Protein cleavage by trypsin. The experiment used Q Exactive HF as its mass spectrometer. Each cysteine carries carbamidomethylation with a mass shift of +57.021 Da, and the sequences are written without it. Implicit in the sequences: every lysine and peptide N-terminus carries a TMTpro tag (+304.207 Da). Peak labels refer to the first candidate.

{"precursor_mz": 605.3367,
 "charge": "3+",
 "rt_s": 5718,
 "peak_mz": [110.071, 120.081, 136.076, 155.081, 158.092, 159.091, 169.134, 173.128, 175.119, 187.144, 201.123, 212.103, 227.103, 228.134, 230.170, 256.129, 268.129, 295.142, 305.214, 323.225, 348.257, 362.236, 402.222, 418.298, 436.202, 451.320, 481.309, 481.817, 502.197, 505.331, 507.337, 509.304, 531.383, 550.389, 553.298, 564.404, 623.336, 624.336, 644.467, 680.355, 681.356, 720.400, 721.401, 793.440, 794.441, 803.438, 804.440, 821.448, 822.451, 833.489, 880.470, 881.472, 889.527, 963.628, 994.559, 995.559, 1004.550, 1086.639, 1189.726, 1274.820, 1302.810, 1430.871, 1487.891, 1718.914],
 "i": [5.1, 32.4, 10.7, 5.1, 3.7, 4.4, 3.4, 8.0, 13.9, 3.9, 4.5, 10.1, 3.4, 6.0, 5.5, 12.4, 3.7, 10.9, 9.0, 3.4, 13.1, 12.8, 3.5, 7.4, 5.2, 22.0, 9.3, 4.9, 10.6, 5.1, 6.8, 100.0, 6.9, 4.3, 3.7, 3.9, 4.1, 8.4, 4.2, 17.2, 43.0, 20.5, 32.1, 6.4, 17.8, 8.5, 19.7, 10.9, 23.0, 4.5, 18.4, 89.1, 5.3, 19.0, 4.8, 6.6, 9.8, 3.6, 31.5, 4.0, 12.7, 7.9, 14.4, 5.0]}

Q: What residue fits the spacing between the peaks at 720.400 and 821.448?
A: The two peaks differ by 101.048; this matches threonine (T), residue mass 101.048.

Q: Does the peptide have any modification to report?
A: The answer is no.

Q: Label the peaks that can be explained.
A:
120.08: immonium F
158.09: y1-NH3
175.12: y1
228.13: internal IGG
305.21: tag ion
362.24: b1
436.20: y3-NH3
481.31: a2
509.30: b2
623.34: y5
680.36: y6
720.40: b4
793.44: y7
803.44: b5-H2O
821.45: b5
880.47: y8

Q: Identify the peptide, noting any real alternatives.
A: GFPNTISIGGLFMR
Certainty: confident, 99%
Could also be: nothing close

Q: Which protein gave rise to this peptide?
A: Glutamate receptor 3 (Gria3, P19492), residues 23 to 36.

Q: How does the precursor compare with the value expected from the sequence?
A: The error is +0.1 ppm relative to the theoretical m/z of 605.3366.